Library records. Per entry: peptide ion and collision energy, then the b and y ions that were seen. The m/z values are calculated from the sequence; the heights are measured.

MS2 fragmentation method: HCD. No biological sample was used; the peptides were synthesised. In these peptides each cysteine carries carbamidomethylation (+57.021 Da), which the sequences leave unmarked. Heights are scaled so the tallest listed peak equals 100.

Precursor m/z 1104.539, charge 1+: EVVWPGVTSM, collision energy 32
150.058: 1 "y1" / 229.118: 22 "b2" / 237.090: 4 "y2" / 328.187: 23 "b3" / 338.138: 7 "y3" / 437.206: 1 "y4" /
514.266: 8 "b4" / 591.281: 100 "y6" / 611.319: 2 "b5" / 668.340: 2 "b6" / 767.409: 3 "b7" / 777.360: 20 "y7"

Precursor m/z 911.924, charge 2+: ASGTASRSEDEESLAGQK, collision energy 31
159.076: 20 "b2" / 216.098: 5 "b3" / 317.146: 35 "b4" / 388.183: 19 "b5" / 674.821: 16 "y12^2+" / 718.348: 30 "b8" /
753.855: 33 "y14^2+" / 804.379: 16 "y15^2+" / 832.890: 40 "y16^2+" / 876.406: 22 "y17^2+" / 1348.634: 77 "y12" / 1435.666: 100 "y13" /
1506.703: 33 "y14"

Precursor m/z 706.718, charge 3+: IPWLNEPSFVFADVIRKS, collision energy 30
211.144: 24 "b2" / 301.703: 8 "y5^2+" / 390.246: 10 "y3" / 394.735: 14 "y7^2+" / 397.223: 27 "b3" / 468.269: 43 "y8^2+" /
503.330: 22 "y4" / 510.307: 10 "b4" / 517.803: 10 "y9^2+" / 591.338: 8 "y10^2+" / 602.398: 24 "y5" / 683.380: 41 "y12^2+" /
717.425: 71 "y6" / 753.393: 29 "b6" / 788.462: 84 "y7" / 804.923: 27 "y14^2+" / 861.465: 41 "y15^2+" / 935.531: 100 "y8" /
937.478: 31 "b8" / 954.504: 29 "y16^2+" / 1003.031: 10 "y17^2+" / 1034.599: 18 "y9" / 1084.546: 35 "b9" / 1183.615: 22 "b10" /
1365.753: 14 "y12"

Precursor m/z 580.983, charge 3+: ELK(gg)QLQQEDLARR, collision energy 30
175.119: 7 "y1" / 243.134: 3 "b2" / 258.174: 12 "y4^2+" / 315.688: 5 "y5^2+" / 380.209: 3 "y6^2+" / 402.257: 1 "y3" /
444.238: 10 "y7^2+" / 485.272: 10 "b3" / 508.268: 25 "y8^2+" / 515.341: 6 "y4" / 564.810: 65 "y9^2+" / 628.839: 100 "y10^2+" /
749.908: 44 "y11^2+" / 806.450: 5 "y12^2+"

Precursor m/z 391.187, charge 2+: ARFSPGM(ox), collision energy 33
166.053: 61 "y1" / 223.075: 20 "y2" / 228.146: 18 "b2" / 308.664: 3 "b6^2+" / 320.127: 24 "y3" / 375.214: 10 "b3" /
462.246: 100 "b4" / 559.299: 3 "b5" / 616.320: 79 "b6"

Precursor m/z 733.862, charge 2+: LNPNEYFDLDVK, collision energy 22
228.134: 13 "b2" / 246.181: 3 "y2" / 474.292: 1 "y4" / 589.319: 1 "y5" / 620.298: 100 "y10^2+" / 677.320: 5 "y11^2+" /
736.388: 3 "y6" / 899.451: 5 "y7" / 1028.494: 2 "y8" / 1142.536: 2 "y9" / 1239.589: 21 "y10"

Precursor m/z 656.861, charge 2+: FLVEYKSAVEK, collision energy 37
147.113: 23 "y1" / 261.160: 100 "b2" / 276.155: 18 "y2" / 360.228: 9 "b3" / 375.224: 9 "y3" / 412.729: 5 "y7^2+" /
446.261: 12 "y4" / 477.251: 4 "y8^2+" / 489.271: 6 "b4" / 526.785: 12 "y9^2+" / 533.293: 41 "y5" / 583.327: 2 "y10^2+" /
661.388: 26 "y6" / 824.451: 38 "y7" / 938.498: 2 "b8" / 953.494: 37 "y8" / 1052.562: 36 "y9" / 1165.646: 2 "y10"

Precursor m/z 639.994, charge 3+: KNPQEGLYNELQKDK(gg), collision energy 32
243.145: 23 "b2" / 261.156: 25 "y1" / 299.153: 9 "b5^2+" / 376.183: 26 "y2" / 468.257: 16 "b4" / 504.278: 69 "y3" /
587.280: 16 "b10^2+" / 597.299: 17 "b5" / 632.336: 49 "y4" / 654.321: 64 "b6" / 745.420: 60 "y5" / 767.405: 100 "b7" /
829.413: 11 "b14^2+" / 838.418: 20 "y13^2+" / 874.463: 35 "y6" / 930.468: 43 "b8" / 988.506: 24 "y7" / 1044.511: 22 "b9" /
1151.569: 10 "y8" / 1173.553: 31 "b10"

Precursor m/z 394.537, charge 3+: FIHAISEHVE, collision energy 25
148.060: 38 "y1" / 199.613: 5 "b3^2+" / 235.132: 9 "b4^2+" / 247.129: 25 "y2" / 261.160: 5 "b2" / 291.674: 3 "b5^2+" /
300.635: 13 "y5^2+" / 335.190: 2 "b6^2+" / 357.177: 4 "y6^2+" / 384.188: 34 "y3" / 398.219: 79 "b3" / 399.711: 2 "b7^2+" /
461.225: 74 "y8^2+" / 468.240: 54 "b8^2+" / 469.256: 66 "b4" / 513.230: 15 "y4" / 517.775: 87 "b9^2+" / 582.340: 9 "b5" /
600.262: 100 "y5" / 669.372: 2 "b6" / 713.346: 13 "y6" / 784.384: 31 "y7" / 798.414: 11 "b7" / 935.473: 2 "b8"

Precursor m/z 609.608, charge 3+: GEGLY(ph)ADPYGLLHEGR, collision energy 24
187.071: 15 "b2" / 232.140: 4 "y2" / 244.093: 17 "b3" / 249.625: 4 "y4^2+" / 306.167: 2 "y5^2+" / 357.177: 6 "b4" /
361.183: 4 "y3" / 498.242: 15 "y4" / 521.277: 64 "y9^2+" / 578.791: 17 "y10^2+" / 600.207: 15 "b5" / 611.326: 9 "y5" /
614.309: 30 "y11^2+" / 724.410: 2 "y6" / 735.824: 100 "y12^2+" / 781.432: 9 "y7" / 786.271: 6 "b7" / 792.366: 11 "y13^2+" /
820.877: 49 "y14^2+" / 1041.548: 6 "y9" / 1103.408: 2 "b10"